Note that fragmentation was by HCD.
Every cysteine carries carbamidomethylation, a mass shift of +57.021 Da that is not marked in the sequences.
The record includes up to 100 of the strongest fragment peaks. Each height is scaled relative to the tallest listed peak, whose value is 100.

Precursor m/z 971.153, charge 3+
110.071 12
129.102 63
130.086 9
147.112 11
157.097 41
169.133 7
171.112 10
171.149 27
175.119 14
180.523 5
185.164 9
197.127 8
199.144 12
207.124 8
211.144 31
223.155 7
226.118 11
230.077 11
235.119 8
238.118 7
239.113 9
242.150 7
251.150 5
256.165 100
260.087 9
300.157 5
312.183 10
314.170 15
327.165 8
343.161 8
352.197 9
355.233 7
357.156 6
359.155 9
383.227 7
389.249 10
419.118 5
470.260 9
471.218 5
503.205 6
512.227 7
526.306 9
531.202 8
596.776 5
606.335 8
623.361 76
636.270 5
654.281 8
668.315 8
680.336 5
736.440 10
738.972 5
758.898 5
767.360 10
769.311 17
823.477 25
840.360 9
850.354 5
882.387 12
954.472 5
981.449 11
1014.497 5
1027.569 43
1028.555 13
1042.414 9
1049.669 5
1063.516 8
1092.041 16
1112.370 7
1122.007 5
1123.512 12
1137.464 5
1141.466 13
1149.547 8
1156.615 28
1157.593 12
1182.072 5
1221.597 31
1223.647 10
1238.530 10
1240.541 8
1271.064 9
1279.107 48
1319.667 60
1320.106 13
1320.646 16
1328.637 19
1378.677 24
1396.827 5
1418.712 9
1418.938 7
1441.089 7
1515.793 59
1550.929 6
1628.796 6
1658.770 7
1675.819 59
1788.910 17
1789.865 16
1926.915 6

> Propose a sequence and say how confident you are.
GVVVDSGDGVTHICPVYEGFSLPHLTR
Assignment confidence: very high

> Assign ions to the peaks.
ion	m/z
b(3)	256.165
y(5)	623.361
a(2)	129.102
y(11)	1319.667
y(13)	1515.793
y(14)	1675.819
y(23)(2+)	1279.107
y(9)	1027.569
b(2)	157.097
y(22)(2+)	1221.597
internal LP	211.144
y(10)	1156.615
internal VV-CO	171.149
y(7)	823.477
y(24)(2+)	1328.637
y(15)	1788.910
y(19)(2+)	1092.041
internal VVD	314.170
y(1)	175.119
immonium H	110.071
internal VV	199.144
internal GDG	230.077
y(5)(2+)	312.183
y(6)	736.440
y(3)	389.249
y(26)-H2O(2+)	1418.712
internal TH	239.113
y(4)	526.306
internal THI	352.197
internal VDSG	359.155
b(5)	470.260
internal DSG	260.087
internal PV	197.127
y(5)-NH3	606.335
internal PH-CO	207.124
internal PH	235.119
internal THIC	512.227
b(4)	355.233
internal PV-CO	169.133
internal HI-CO	223.155
internal CPV	357.156
internal HI	251.150
y(16)-H2O(2+)	954.472

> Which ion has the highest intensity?
Ion: b(3). m/z: 256.165. Corresponds to the first 3 residues (GVV), charge 1+.

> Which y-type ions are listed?
y1, y3, y4, y5, y6, y7, y9, y10, y11, y13, y14, y15, y19, y22, y23 and y24.

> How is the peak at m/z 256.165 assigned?
m/z 256.165 is assigned as b(3), that is, the first 3 residues (GVV), charge 1+.